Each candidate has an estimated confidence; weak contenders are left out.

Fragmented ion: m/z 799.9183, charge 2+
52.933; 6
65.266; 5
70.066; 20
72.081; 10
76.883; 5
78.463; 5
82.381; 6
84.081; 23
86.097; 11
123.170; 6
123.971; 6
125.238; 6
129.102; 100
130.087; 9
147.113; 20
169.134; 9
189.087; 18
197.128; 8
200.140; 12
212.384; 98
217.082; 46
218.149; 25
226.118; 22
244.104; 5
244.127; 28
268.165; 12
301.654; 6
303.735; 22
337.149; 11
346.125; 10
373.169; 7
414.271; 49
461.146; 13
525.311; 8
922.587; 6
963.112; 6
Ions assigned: 147.113: y1, 218.149: y2, 414.271: y4, 217.082: b2, 346.125: b3, 461.146: b4, 129.102: y1-H2O, 130.087: y1-NH3, 200.140: y2-H2O, 189.087: a2, 268.165: int. PGL, 373.169: int. EDK, 70.066: immonium P, 72.081: immonium V, 84.081: immonium K-NH3, 86.097: immonium L/I
Interpretation: SEEDKPGLSLEPVAK (90%)
Elemental formula: C69H115N17O26
Theoretical neutral mass: 1597.8199 Da
Precursor mass error: +1.3 ppm
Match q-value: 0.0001
Source protein: Phosphoglycerate kinase (pgk, A0A3F3H4C0)
Measured neutral mass: 1597.822 Da

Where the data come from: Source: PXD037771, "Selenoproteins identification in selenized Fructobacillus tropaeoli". In terms of species, the sample is from Fructobacillus tropaeoli. The protease used was trypsin. The instrument in this experiment was Q Exactive HF; ions were fragmented by HCD.